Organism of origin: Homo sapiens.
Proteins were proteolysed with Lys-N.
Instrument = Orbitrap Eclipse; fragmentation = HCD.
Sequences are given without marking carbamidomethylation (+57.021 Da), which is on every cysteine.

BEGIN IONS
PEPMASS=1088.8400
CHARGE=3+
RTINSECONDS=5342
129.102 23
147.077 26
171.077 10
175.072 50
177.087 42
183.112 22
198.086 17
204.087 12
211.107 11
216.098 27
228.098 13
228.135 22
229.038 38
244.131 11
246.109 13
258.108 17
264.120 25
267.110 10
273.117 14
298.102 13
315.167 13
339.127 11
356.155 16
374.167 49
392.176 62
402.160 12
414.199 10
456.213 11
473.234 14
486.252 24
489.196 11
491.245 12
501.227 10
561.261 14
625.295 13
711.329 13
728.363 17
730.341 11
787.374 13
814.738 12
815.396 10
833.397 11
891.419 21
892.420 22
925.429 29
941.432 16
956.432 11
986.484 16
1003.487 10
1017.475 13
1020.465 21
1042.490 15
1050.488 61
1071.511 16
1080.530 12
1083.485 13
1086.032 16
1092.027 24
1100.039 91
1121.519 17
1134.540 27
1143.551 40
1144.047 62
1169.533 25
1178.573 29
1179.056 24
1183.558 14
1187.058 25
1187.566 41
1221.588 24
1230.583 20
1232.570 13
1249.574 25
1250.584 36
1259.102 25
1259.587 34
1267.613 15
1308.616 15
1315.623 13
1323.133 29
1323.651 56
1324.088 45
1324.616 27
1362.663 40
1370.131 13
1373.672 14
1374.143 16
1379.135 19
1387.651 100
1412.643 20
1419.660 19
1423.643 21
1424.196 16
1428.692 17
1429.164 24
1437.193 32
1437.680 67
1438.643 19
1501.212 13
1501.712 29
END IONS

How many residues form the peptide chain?
The peptide is 29 residues long.

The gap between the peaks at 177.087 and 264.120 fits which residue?
The gap comes to 87.033. The residue that fits is serine (S), residue mass 87.032.

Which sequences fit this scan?
KDIENQYETQITQIEHEVSSSGQEVQSSA - 0.99

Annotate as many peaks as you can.
147.077 → int(SS-CO)
175.072 → int(SS)
177.087 → y2
198.086 → int(QS-H2O)
216.098 → int(QS)
228.135 → int(VQ)
244.131 → b2
246.109 → y3-H2O
258.108 → int(QE)
264.120 → y3
267.110 → int(EH)
315.167 → int(VQS)
374.167 → y4-H2O
392.176 → y4
414.199 → int(GQEV)
473.234 → y5-H2O
486.252 → b4
491.245 → y5
561.261 → b9 2+
625.295 → b10 2+
711.329 → b6-NH3
728.363 → b6
730.341 → y7-H2O
787.374 → b13-H2O 2+
891.419 → b7
892.420 → y17-H2O 2+
1020.465 → b8
1050.488 → b17 2+
1100.039 → b18 2+
1121.519 → b9
1134.540 → b19-H2O 2+
1143.551 → b19 2+
1144.047 → b19 2+ M+1
1178.573 → b20-NH3 2+
1179.056 → y22-NH3 2+
1187.058 → b20 2+
1187.566 → y22 2+
1221.588 → b21-H2O 2+
1230.583 → b21 2+
1249.574 → b10
1250.584 → b22-NH3 2+
1259.102 → b22 2+
1323.133 → b23 2+
1324.088 → y24-H2O 2+
1324.616 → y24-NH3 2+
1362.663 → b11
1379.135 → b24-NH3 2+
1387.651 → b24 2+
1437.193 → b25 2+
1501.212 → b26 2+
1501.712 → b26 2+ M+1